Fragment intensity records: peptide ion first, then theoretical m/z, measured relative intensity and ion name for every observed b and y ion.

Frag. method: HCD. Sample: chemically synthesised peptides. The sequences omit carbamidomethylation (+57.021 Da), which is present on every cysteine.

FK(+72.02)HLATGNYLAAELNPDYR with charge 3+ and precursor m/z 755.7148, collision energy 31
175.119 26 y1
275.635 6 y4++
338.182 93 y2
348.192 6 b2
385.713 1 b6++
389.198 2 y6++
414.224 2 b7++
453.209 2 y3
471.246 13 b8++
485.251 24 b3
550.262 65 y4
552.777 30 b9++
581.299 7 y10++
598.335 2 b4
609.319 26 b10++
644.838 16 b11++
664.305 77 y5
669.372 18 b5
719.852 2 y12++
770.420 5 b6
777.389 41 y6
827.441 10 b7
906.432 47 y7
941.484 36 b8
977.469 100 y8
1048.506 87 y9
1059.534 1 y18++
1104.547 26 b9
1161.590 18 y10
1217.631 8 b10
1324.653 2 y11
1359.706 3 b12
1488.748 3 b13

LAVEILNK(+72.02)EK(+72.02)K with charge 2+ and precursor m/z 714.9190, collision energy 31
147.113 33 y1
185.128 100 b2
284.197 34 b3
347.229 19 y2
413.239 43 b4
476.271 13 y3
508.803 4 y7++
526.324 20 b5
573.324 42 y8++
622.858 1 y9++
639.408 2 b6
676.388 15 y4
790.430 37 y5
903.515 57 y6
1016.599 31 y7
1145.641 33 y8
1244.710 13 y9
1315.747 9 y10

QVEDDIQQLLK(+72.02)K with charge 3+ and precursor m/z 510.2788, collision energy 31
147.113 60 y1
228.134 20 b2
230.660 4 y3++
287.202 3 y4++
347.229 72 y2
351.231 2 y5++
357.177 27 b3
415.261 2 y6++
460.313 100 y3
471.803 3 y7++
472.204 13 b4
573.397 71 y4
587.231 89 b5
700.315 37 b6
701.456 54 y5
828.373 6 b7
829.514 11 y6
956.432 3 b8
1057.625 1 y8

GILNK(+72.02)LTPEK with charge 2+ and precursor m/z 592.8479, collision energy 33
147.113 16 y1
171.113 35 b2
276.155 7 y2
284.197 8 b3
373.208 100 y3
394.232 2 y6++
398.240 3 b4
451.253 4 y7++
474.256 52 y4
507.795 5 y8++
587.340 25 y5
598.356 7 b5
787.456 31 y6
901.499 54 y7
1014.583 48 y8

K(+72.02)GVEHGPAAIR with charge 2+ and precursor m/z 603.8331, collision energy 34
175.119 38 y1
258.145 35 b2
288.203 8 y2
357.213 48 b3
359.240 4 y3
361.209 25 y7++
425.730 5 y8++
430.277 2 y4
475.264 8 y9++
486.256 16 b4
503.775 20 y10++
527.330 31 y5
584.352 100 y6
623.315 24 b5
680.336 12 b6
721.410 78 y7
848.426 4 b8
850.453 43 y8
919.463 8 b9
949.521 12 y9
1006.543 18 y10
1032.547 7 b10

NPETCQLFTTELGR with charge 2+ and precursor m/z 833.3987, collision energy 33
175.119 100 y1
212.103 35 b2
232.140 10 y2
341.146 20 b3
345.224 13 y3
442.193 23 b4
676.362 22 y6
823.431 41 y7
936.515 23 y8
1224.604 11 y10
1325.652 16 y11

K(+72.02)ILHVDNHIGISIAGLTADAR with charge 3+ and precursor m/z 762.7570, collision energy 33
175.119 12 y1
246.156 73 y2
314.207 19 b2
361.183 4 y3
427.292 7 b3
432.220 4 y4
515.277 73 b8++
533.268 11 y5
564.350 12 b4
571.819 19 b9++
572.820 1 y12++
600.330 52 b10++
646.352 8 y6
656.872 16 b11++
663.419 7 b5
700.388 15 b12++
703.373 56 y7
754.913 2 y15++
756.930 2 b13++
774.410 65 y8
778.446 13 b6
792.449 7 b14++
812.426 3 y16++
820.960 4 b15++
861.960 4 y17++
877.502 3 b16++
887.495 29 y9
892.489 51 b7
930.490 11 y18++
974.527 67 y10
987.032 9 y19++
1021.057 2 b19++
1029.548 31 b8
1043.574 2 y20++
1087.611 13 y11
1142.632 2 b9
1144.632 100 y12
1199.653 3 b10
1257.716 17 y13
1312.737 2 b11
1508.818 1 y15
1623.845 1 y16

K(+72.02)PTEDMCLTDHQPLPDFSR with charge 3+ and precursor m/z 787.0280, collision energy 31
175.119 100 y1
298.176 24 b2
399.224 27 b3
409.219 27 y3
480.251 9 y8++
528.266 20 b4
548.780 5 y9++
574.752 4 b9++
621.299 29 y5
831.436 52 y7
916.409 20 y15++
959.495 4 y8
980.930 7 y16++
1047.448 6 b8
1096.553 6 y9
1148.496 5 b9
1211.580 3 y10
1312.628 4 y11
1425.712 1 y12

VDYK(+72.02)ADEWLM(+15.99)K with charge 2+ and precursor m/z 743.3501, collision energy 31
147.113 47 y1
215.103 61 b2
294.148 43 y2
378.166 16 b3
407.232 25 y3
554.771 7 y8++
578.282 15 b4
593.312 24 y4
636.302 9 y9++
649.319 14 b5
693.816 4 y10++
722.354 14 y5
764.346 10 b6
837.381 19 y6
893.389 1 b7
908.418 100 y7
1108.534 22 y8
1271.598 8 y9
1386.625 3 y10

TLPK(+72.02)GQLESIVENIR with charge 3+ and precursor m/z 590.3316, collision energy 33
175.119 25 y1
215.139 27 b2
288.203 5 y2
315.682 3 y5++
349.198 2 b6++
372.224 11 y6++
402.246 19 y3
512.308 2 b4
531.289 57 y4
569.329 3 b5
630.357 100 y5
697.388 23 b6
743.441 22 y6
777.928 13 y13++
810.472 6 b7
830.473 66 y7
959.516 19 y8
1026.547 4 b9
1072.600 5 y9
1257.680 14 y11

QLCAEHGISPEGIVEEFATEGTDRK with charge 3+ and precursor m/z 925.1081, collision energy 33
147.113 11 y1
242.150 16 b2
303.214 36 y2
402.181 5 b3
403.704 4 y7++
498.732 4 b9++
512.757 13 y9++
519.289 7 y4
576.310 63 y5
577.278 8 y10++
602.260 5 b5
640.290 40 b12++
641.799 11 y11++
691.333 10 y12++
696.832 20 b13++
705.353 34 y6
739.319 9 b6
746.367 6 b14++
776.386 4 y14++
796.341 7 b7
806.400 83 y7
810.888 7 b15++
875.409 6 b16++
877.437 97 y8
889.434 14 y16++
909.425 30 b8
932.950 8 y17++
996.457 46 b9
1018.003 5 y19++
1024.506 85 y9
1086.532 13 y20++
1153.548 70 y10
1222.552 10 b11
1266.587 14 y23++
1279.574 43 b12
1282.591 100 y11
1381.659 58 y12
1392.658 28 b13
1491.726 9 b14
1551.765 11 y14
1777.860 6 y16
1864.892 5 y17

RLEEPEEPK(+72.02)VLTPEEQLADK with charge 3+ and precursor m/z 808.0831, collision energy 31
147.113 16 y1
262.140 7 y2
313.169 6 b5++
333.177 9 y3
377.690 1 b6++
399.235 6 b3
442.211 6 b7++
446.261 8 y4
465.232 50 y8++
490.738 1 b8++
515.756 12 y9++
528.278 32 b4
574.320 5 y5
590.796 20 b9++
625.330 3 b5
640.330 14 b10++
696.872 9 b11++
703.362 8 y6
721.891 1 y12++
747.396 9 b12++
754.373 18 b6
770.417 15 y13++
795.922 1 b13++
832.405 7 y7
883.416 96 b7
924.965 1 b15++
929.457 100 y8
947.986 1 y16++
980.468 6 b8
1012.507 1 y17++
1030.505 43 y9
1045.536 1 b17++
1081.055 1 b18++
1133.570 1 y19++
1143.589 34 y10
1180.584 36 b9
1242.658 18 y11
1279.653 15 b10
1392.737 8 b11
1442.774 3 y12
1493.785 6 b12
1539.826 1 y13

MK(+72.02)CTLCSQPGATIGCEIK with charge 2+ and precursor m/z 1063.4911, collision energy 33
147.113 12 y1
260.197 14 y2
332.164 100 b2
606.292 16 y5
948.482 15 y9

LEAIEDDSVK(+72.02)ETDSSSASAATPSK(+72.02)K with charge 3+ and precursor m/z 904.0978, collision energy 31
147.113 18 y1
243.134 48 b2
314.171 40 b3
347.229 21 y2
427.255 8 b4
434.261 10 y3
531.314 100 y4
556.298 18 b5
586.788 2 b10++
597.304 3 y12++
632.361 27 y5
671.325 3 b6
701.833 2 b12++
703.398 40 y6
774.436 9 y7
786.352 9 b7
846.378 1 b15++
861.468 35 y8
869.921 2 y16++
873.384 3 b8
932.505 12 y9
972.452 2 b9
1019.537 17 y10
1106.569 3 y11
1172.568 1 b10
1193.601 6 y12
1234.580 1 y23++
1301.611 6 b11
1308.628 4 y13
1402.658 6 b12
1409.675 6 y14
1538.718 1 y15
1738.834 2 y16